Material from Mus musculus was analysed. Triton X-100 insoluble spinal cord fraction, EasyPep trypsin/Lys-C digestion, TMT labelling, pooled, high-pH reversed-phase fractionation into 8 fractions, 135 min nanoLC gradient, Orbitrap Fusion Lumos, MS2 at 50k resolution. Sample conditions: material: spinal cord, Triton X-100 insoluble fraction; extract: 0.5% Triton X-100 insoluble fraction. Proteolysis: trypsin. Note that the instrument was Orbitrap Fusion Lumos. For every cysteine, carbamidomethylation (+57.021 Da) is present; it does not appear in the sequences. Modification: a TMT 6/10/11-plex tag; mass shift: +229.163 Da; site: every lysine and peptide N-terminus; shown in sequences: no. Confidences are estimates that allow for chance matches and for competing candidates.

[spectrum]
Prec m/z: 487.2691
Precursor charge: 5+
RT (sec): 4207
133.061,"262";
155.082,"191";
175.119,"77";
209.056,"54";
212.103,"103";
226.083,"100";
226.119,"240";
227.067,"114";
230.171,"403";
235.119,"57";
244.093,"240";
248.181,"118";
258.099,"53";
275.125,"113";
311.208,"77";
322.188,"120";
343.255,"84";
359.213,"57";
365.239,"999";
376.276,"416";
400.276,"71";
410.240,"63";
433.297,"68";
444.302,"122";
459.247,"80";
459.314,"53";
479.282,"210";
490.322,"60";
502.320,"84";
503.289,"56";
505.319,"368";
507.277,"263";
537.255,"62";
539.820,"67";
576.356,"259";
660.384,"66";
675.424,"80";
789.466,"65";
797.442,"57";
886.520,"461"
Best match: DQNYPGAIAIHHPNVAEK 90%
Modified residues: only the fixed ones | Elemental formula: C103[13C]8H172N28[15N]2O31 | Calculated monoisotopic mass: 2431.3014 Da | Cleavages seen: 6 of 17 | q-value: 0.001 | Protein: Protease 1 (P15636) | Position in protein: 343-360 | Measured neutral mass: 2431.309 Da
Labelled peaks: 376.276: y1+; 505.319: y2+; 576.356: y3+; 675.424: y4+; 789.466: y5+; 886.520: y6+; 503.289: y7-H2O++; 226.119: internal-PGA; 322.188: internal-AIH; 410.240: internal-PGAIA; 459.247: internal-AIHH; 230.171: tag ion